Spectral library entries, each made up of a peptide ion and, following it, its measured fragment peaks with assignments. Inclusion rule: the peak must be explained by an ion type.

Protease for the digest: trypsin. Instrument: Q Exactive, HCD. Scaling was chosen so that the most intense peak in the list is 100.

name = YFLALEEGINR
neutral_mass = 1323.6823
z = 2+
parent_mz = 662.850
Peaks
120.081 ... 58% imm. F
136.076 ... 89% imm. Y
143.118 ... 8% GI-CO internal
157.134 ... 9% LA-CO internal
158.093 ... 5% y1-NH3
171.113 ... 6% GI internal
175.119 ... 26% y1
185.129 ... 13% LA internal
233.164 ... 14% FL-CO internal
243.133 ... 4% LE internal
261.159 ... 9% FL internal
272.135 ... 9% y2-NH3
283.144 ... 100% a2
289.161 ... 7% y2
311.139 ... 67% b2
332.197 ... 7% FLA internal
424.223 ... 15% b3
459.266 ... 26% y4
495.260 ... 5% b4
588.310 ... 21% y5
699.335 ... 4% y6-H2O
717.352 ... 31% y6
813.413 ... 4% y7-NH3
830.434 ... 29% y7
901.475 ... 35% y8
1014.559 ... 22% y9
END
Probability correct: 0.99